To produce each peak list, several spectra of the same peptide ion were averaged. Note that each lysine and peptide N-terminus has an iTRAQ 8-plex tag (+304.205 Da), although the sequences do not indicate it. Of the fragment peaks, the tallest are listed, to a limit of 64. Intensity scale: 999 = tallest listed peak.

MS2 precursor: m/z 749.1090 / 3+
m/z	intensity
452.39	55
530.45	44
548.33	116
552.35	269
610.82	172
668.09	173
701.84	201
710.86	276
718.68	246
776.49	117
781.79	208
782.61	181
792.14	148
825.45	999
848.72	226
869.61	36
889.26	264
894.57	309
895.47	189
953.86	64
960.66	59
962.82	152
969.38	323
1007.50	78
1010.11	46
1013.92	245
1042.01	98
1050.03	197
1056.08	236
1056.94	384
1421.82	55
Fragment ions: {"b5": 825.45, "y5": 894.57, "y10²⁺": 710.86, "y2": 552.35, "b14-H2O²⁺": 889.26, "b12-H2O²⁺": 781.79, "y10-H2O²⁺": 701.84, "y5 iso1": 895.47, "b9-H2O²⁺": 610.82, "y4-NH3": 776.49, "y7²⁺": 548.33, "y6": 1007.50}
Rank 1: GVNLHPQTSLTQLTK
Estimated confidence: 90%
Elemental formula: C85[13C]14H169N27[15N]2O29 | Monoisotopic mass: 2244.3051 Da | Backbone bonds with an ion: 5 of 14 | Protein match: Glutathione reductase, cytosolic (At3g24170, P48641) | Protein positions: 258-272 | Stretches of unproven order: G1-H5, P6-T8, T11-L13, T14-K15

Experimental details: organism=Arabidopsis thaliana. Ions fragmented via CID. The fragment scans are low resolution (about ±0.5 m/z).